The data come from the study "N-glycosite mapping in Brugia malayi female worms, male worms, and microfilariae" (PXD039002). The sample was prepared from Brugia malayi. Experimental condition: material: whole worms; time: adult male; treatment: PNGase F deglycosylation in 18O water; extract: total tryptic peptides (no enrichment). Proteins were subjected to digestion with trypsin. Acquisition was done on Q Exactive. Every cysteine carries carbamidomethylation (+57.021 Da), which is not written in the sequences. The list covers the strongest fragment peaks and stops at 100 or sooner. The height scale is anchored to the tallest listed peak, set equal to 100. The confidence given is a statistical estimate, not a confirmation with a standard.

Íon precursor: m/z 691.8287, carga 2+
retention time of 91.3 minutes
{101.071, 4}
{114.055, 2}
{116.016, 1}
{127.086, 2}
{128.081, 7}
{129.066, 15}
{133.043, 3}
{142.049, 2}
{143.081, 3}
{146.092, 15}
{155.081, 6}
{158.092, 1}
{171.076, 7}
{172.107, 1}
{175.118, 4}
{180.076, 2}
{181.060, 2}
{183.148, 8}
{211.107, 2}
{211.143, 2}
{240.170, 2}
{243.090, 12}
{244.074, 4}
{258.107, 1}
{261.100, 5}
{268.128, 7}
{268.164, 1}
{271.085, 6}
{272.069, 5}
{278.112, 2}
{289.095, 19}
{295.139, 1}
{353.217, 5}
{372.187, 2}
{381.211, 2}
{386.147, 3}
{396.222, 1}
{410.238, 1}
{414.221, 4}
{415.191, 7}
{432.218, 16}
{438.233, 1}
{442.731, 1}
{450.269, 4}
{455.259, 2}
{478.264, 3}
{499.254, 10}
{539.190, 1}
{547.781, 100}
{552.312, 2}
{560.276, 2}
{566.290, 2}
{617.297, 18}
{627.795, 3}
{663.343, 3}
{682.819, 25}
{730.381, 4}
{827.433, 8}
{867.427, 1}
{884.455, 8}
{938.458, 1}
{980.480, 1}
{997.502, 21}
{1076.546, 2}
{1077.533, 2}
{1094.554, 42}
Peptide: QCPP[+15.9949]GPIGQP[+15.9949]GSR
P(correct): 75%
Other contenders: other (confidence 25%)
Peak annotations: 101.071 [a1], 127.086 [GP-CO internal], 133.043 [immonium C(cam)], 143.081 [P[+15.9949]G-CO internal], 155.081 [GP internal], 158.092 [y1-NH3], 171.076 [P[+15.9949]G internal], 175.118 [y1], 183.148 [PI-CO internal], 211.107 [PP[+15.9949] internal], 211.143 [PI internal], 258.107 [P[+15.9949]GS internal], 261.100 [a2], 268.128 [PP[+15.9949]G internal], 268.164 [GPI internal], 271.085 [b2-H2O], 272.069 [b2-NH3], 289.095 [b2], 381.211 [P[+15.9949]GPI internal], 386.147 [b3], 396.222 [PIGQ internal], 414.221 [y8 2+], 415.191 [y4-NH3], 432.218 [y4], 438.233 [P[+15.9949]GPIG internal], 442.731 [y9 2+], 478.264 [PP[+15.9949]GPI internal], 499.254 [y10 2+], 539.190 [b5-NH3], 547.781 [y11 2+], 560.276 [y5], 566.290 [P[+15.9949]GPIGQ internal], 617.297 [y6], 627.795 [y12 2+], 682.819 [precursor-H2O 2+], 730.381 [y7], 827.433 [y8], 867.427 [y9-NH3], 884.455 [y9], 980.480 [y10-NH3], 997.502 [y10], 1076.546 [y11-H2O], 1077.533 [y11-NH3], 1094.554 [y11]